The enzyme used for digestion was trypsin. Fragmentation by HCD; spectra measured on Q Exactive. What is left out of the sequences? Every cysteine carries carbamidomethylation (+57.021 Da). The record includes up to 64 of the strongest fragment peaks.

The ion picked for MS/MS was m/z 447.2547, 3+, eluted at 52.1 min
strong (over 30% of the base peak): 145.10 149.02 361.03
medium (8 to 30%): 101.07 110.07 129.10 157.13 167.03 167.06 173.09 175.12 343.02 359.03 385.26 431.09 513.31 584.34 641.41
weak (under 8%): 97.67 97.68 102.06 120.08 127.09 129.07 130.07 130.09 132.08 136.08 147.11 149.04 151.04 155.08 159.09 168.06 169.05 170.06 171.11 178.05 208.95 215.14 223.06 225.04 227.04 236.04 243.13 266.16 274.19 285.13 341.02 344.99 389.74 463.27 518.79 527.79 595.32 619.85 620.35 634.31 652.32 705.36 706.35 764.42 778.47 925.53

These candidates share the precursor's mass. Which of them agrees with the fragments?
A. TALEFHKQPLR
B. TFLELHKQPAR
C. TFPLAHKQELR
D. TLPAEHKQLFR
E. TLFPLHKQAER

A, peptide TALEFHKQPLR. For the b and y ions, the match counts are 12 for A, 2 for B, 2 for C, 3 for D and 3 for E.

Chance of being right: 0.99
Fragment ions: 145.10 a2; 173.09 b2; 110.07 imm. H; 101.07 imm. Q; 641.41 y5; 385.26 y3; 175.12 y1; 513.31 y4; 584.34 y9 2+; 778.47 y6; 925.53 y7; 120.08 imm. F; 389.74 y6 2+; 102.06 imm. E; 527.79 y8 2+; 463.27 y7 2+; 518.79 y8-H2O 2+; 620.35 y10 2+ iso1; 619.85 y10 2+; 155.08 b2-H2O